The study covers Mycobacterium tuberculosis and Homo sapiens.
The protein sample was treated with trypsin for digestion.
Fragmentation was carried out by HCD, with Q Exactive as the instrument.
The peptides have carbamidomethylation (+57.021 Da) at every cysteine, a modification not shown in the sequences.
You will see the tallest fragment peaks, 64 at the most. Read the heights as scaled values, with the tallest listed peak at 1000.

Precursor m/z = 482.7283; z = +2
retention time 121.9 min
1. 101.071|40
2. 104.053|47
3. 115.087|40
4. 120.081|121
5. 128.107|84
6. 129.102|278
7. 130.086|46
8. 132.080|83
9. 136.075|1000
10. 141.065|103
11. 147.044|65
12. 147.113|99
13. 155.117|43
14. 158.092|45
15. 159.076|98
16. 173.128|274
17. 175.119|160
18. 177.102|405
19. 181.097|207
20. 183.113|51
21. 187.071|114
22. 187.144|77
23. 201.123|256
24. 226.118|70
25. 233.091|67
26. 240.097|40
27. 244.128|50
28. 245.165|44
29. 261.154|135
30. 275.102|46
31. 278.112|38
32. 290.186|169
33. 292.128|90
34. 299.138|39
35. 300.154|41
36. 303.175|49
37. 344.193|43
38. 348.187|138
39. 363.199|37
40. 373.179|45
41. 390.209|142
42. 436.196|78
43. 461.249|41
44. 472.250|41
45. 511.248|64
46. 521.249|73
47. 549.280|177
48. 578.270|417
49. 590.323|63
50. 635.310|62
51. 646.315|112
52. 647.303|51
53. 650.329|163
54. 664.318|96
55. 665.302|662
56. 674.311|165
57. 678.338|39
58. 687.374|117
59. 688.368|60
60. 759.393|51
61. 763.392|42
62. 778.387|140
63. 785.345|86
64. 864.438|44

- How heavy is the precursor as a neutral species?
  Taking the proton mass 1.00728 off the m/z and then multiplying by 2 gives 963.442 Da.

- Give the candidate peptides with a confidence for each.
  ADLSGMSGAR [99%]

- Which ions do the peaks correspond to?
  Imm-M	104.053
y1-NH3	158.092
a2	159.076
y1	175.119
b2	187.071
b3	300.154
y3	303.175
y4-NH3	373.179
y4	390.209
y5	521.249
y6	578.270
y7	665.302
y8	778.387

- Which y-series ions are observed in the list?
  y1, y3, y4, y5, y6, y7 and y8.

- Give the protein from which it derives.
  Leukocyte elastase inhibitor (SERPINB1, P30740, Homo sapiens), residues 302 to 311.